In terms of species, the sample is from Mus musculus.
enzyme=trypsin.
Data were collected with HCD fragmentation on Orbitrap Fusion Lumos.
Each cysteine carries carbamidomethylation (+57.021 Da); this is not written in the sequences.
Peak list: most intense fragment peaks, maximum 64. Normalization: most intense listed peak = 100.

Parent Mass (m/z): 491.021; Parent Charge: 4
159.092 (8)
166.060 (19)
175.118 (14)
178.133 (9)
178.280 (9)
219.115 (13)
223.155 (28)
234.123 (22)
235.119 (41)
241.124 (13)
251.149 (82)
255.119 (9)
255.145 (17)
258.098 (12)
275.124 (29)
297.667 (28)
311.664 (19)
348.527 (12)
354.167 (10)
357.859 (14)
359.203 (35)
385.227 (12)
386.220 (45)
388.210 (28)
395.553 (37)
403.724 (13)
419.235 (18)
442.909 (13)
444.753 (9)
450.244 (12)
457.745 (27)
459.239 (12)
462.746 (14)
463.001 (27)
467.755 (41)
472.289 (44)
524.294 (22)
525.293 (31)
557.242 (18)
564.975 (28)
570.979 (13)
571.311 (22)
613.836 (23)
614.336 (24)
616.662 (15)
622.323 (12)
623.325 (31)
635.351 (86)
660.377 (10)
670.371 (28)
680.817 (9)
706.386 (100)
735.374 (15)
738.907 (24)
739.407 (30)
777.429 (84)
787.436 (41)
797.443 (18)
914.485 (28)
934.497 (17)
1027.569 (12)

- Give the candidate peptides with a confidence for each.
  #1 LHHPHLAQLHAAYLSPR [near certain]

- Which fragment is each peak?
  y6 706.386
y5 635.351
y7 777.429
b2 251.149
y4 472.289
b8^2 467.755
y14^2 787.436
int. HP 235.119
b10^3 395.553
y3 359.203
y14^3 525.293
y13^2 M+1 739.407
int. HH 275.124
y12^2 670.371
a2 223.155
b3 388.210
y8 914.485
y16^4 M+1 463.001
y8^2 457.745
y13^2 738.907
y11^2 M+1 614.336
y11^2 613.836
b9^2 524.294
y15^3 M+1 571.311
b5^2 311.664
b11^3 419.235
y2-NH3 255.145
b8 934.497
y16^3 616.662
y16^4 462.746
y1 175.118
b7^2 403.724
b12^3 442.909
y15^3 570.979
y9 1027.569
b8-NH3^2 459.239
int. HLAQ 450.244
b5 622.323